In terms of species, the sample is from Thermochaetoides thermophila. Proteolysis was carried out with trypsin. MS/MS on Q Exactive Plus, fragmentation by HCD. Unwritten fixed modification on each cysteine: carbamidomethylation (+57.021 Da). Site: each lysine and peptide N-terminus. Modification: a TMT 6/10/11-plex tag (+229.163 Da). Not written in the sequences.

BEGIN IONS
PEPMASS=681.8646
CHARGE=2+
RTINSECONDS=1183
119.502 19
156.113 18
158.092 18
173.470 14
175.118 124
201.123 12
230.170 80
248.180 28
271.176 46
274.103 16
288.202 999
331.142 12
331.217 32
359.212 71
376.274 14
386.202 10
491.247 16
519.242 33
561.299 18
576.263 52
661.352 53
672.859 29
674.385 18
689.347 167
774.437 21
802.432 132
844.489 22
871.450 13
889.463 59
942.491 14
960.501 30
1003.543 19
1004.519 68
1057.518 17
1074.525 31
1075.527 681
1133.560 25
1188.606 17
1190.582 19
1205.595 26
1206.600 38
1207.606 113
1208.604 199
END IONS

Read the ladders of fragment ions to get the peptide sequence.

Precursor (2+) at m/z 681.8646: neutral mass 1361.715 Da.

Start at 19.018 (water plus a proton) and follow the y series from the C-terminus:
y1 175.118: +156.100 = R
y2 288.202: +113.084 = L/I
y 561.299: +273.097 = a gap consistent with C(+57.02) + L/I, or S + W
y 674.385: +113.086 = L/I
y 844.489: +170.104 = a gap consistent with A + V, or G + L/I
y 1004.519: +160.030 = C(+57.02)
Gap between the last y ion and the whole peptide (MH+): 358.20 = E with the terminal +229.16

b series, reading in from the N-terminus, initial value a proton (1.007):
b1 359.212: +358.205 = E with the terminal +229.16
b2 519.242: +160.030 = C(+57.02)
b3 576.263: +57.021 = G
b4 689.347: +113.084 = L/I
b5 802.432: +113.085 = L/I
b6 889.463: +87.031 = S
b7 960.501: +71.038 = A
b8 1075.527: +115.026 = D
b9 1188.606: +113.079 = L/I
Remainder from the last b ion to MH+ minus water: 156.11 = R

Assigned peptide ECGLISADIR, theoretical mass 1361.718 Da. Caveat: nothing in these steps tells L from I.

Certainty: confident, 99%
Annotated peaks: 158.092 y1-NH3 | 175.118 y1 | 201.123 int. IS | 230.170 tag ion | 271.176 y2-NH3 | 274.103 int. SAD | 288.202 y2 | 331.142 int. CGL | 331.217 a1 | 359.212 b1 | 386.202 y3-NH3 | 491.247 a2 | 519.242 b2 | 561.299 y5 | 576.263 b3 | 661.352 a4 | 672.859 parent-H2O(2+) | 674.385 y6 | 689.347 b4 | 774.437 a5 | 802.432 b5 | 844.489 y8 | 871.450 b6-H2O | 889.463 b6 | 942.491 b7-H2O | 960.501 b7 | 1004.519 y9 | 1057.518 b8-H2O | 1075.527 b8 | 1188.606 b9